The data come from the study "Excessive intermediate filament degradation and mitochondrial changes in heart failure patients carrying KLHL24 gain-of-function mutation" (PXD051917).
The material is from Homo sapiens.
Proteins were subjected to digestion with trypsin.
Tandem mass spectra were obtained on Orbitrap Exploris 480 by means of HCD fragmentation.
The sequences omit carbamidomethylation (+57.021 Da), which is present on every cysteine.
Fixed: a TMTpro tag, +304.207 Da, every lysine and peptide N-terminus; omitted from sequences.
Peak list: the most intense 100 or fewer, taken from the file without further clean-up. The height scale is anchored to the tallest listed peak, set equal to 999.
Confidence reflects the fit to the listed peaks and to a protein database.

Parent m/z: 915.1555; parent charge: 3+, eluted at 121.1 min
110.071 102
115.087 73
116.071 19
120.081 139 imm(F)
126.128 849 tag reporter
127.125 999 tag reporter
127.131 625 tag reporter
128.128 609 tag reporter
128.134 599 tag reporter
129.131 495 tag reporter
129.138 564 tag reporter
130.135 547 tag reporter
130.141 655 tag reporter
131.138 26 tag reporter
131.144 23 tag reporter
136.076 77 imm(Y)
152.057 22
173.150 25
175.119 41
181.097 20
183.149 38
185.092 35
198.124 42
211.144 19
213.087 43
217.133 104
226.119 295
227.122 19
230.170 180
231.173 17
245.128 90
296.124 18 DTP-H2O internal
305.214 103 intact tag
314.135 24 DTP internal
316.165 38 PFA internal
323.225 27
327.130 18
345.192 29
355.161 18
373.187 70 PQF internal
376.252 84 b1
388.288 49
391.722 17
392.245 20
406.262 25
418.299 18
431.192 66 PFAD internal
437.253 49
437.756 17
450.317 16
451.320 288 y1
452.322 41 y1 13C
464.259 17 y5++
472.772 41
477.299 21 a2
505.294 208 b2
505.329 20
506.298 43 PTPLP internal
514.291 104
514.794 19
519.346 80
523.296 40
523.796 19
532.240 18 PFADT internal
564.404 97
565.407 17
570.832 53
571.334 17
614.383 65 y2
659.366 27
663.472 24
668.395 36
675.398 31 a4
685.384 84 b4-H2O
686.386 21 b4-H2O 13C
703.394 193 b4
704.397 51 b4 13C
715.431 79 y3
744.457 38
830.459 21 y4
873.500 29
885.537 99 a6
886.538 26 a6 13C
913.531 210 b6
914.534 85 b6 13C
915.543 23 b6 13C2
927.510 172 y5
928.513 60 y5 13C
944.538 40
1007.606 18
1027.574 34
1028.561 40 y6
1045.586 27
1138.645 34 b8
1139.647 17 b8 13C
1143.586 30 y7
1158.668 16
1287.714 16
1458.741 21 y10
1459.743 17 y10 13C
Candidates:
1) AEPTPLPQFPFADTPDTYK | secure, 99%
Molecular formula: C116[13C]14H193N23[15N]4O37
Theoretical neutral mass: 2742.4402 Da
Error: +1.6 ppm
Share of listed intensity explained: 79%
Protein: Titin (TTN, Q8WZ42)
Protein's organism: Homo sapiens
Neutral mass: 2742.445 Da
Order not shown by the fragments: P3-T4, P5-L6, P7-Q8, P10-A12